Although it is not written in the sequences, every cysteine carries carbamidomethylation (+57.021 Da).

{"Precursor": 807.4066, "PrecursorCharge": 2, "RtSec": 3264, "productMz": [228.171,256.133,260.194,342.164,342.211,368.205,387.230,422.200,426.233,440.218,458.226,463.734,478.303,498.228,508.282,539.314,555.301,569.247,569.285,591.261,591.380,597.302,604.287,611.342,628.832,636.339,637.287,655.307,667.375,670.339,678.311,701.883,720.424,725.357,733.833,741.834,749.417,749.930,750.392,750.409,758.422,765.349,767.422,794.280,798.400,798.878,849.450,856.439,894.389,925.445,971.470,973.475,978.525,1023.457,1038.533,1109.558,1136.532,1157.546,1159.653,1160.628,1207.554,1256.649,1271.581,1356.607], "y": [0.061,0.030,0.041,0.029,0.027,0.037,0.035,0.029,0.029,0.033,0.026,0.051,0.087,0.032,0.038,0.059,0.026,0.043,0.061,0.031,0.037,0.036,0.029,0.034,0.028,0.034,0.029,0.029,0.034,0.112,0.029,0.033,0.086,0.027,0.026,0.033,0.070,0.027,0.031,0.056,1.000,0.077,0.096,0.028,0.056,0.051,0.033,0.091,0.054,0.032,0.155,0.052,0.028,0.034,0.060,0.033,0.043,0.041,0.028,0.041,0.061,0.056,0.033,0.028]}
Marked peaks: prec-H3PO4++ (758.422), y4 (478.303), y6 (720.424), b6 (765.349), b2 (228.171), b10 (1207.554), b9-H3PO4 (1038.533), b5-H3PO4 (539.314), b11-H3PO4 (1256.649), prec-H2O++ (798.400), b7 (894.389), b9 (1136.532), y2 (260.194), y5 (591.380), b8 (1023.457), b6-H3PO4 (667.375), y7 (849.450), b10-H3PO4 (1109.558), b8-H3PO4 (925.445), b10++ (604.287), b5 (637.287), b4-H3PO4 (426.233), y10-H3PO4 (1159.653), b11-H3PO4++ (628.832), b12-H2O++ (725.357), b10-H3PO4++ (555.301)
Candidate peptides:
1. KVES(+79.97)LQEEIAFLK (confidence 99%)
Elemental formula: C70H117N16O25P
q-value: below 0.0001
Protein match: Vimentin (VIM, P08670)
Residues: 223-235
Species: Homo sapiens
Order not fixed by the main ion series: K1-V2, E3-L5, L12-K13

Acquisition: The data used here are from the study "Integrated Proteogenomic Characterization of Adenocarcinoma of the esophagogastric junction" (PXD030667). The sample analysed here came from Homo sapiens. For digestion, trypsin was used. Measurements were performed with autoflex as the instrument.